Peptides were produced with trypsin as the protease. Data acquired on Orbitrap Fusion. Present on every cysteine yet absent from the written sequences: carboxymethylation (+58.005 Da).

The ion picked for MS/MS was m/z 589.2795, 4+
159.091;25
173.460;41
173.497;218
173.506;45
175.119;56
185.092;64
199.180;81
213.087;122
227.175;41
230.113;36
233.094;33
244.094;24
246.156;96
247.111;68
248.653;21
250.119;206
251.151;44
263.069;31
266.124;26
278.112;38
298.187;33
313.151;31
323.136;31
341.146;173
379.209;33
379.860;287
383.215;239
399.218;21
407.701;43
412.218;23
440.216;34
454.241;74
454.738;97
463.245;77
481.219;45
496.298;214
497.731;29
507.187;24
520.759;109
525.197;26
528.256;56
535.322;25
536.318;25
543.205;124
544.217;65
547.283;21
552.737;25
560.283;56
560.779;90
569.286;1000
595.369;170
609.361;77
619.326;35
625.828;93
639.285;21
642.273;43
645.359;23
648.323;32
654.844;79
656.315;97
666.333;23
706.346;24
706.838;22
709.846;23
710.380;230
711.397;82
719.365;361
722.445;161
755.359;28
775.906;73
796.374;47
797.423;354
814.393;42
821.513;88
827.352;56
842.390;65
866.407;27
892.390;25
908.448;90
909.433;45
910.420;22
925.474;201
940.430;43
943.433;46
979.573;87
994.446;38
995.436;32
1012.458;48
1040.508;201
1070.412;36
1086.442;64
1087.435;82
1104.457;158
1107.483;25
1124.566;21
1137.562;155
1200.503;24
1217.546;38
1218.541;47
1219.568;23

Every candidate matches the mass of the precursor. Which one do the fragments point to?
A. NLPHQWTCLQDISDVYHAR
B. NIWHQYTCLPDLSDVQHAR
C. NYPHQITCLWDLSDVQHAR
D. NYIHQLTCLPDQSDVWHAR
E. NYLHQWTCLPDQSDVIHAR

It's E: NYLHQWTCLPDQSDVIHAR.

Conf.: confident
What each peak is: 159.091 is immonium W | 175.119 is y1 | 185.092 is int(PD-CO) | 213.087 is int(PD) | 244.094 is int(DQ) | 246.156 is y2 | 248.653 is y4 2+ | 250.119 is a2 | 251.151 is int(LH) | 263.069 is int(TC) | 266.124 is int(HQ) | 278.112 is b2 | 298.187 is y5 2+ | 341.146 is int(PDQ) | 379.209 is int(LHQ) | 379.860 is y10 3+ | 383.215 is y3 | 399.218 is y7 2+ | 454.241 is y8-H2O 2+ | 454.738 is y8-NH3 2+ | 463.245 is y8 2+ | 496.298 is y4 | 520.759 is y9 2+ | 528.256 is b4 | 543.205 is int(PDQSD) | 544.217 is b8-NH3 2+ | 552.737 is b8 2+ | 560.283 is y10-H2O 2+ | 560.779 is y10-NH3 2+ | 569.286 is y10 2+ | 595.369 is y5 | 625.828 is y11 2+ | 639.285 is b5-NH3 | 642.273 is int(PDQSDV) | 656.315 is b5 | 797.423 is y7 | 814.393 is a6 | 842.390 is b6 | 908.448 is y8-NH3 | 925.474 is y8 | 943.433 is b7 | 1040.508 is y9 | 1086.442 is b8-H2O | 1087.435 is b8-NH3 | 1104.457 is b8 | 1137.562 is y10 | 1200.503 is b9-NH3 | 1217.546 is b9 | 1218.541 is b9 isotope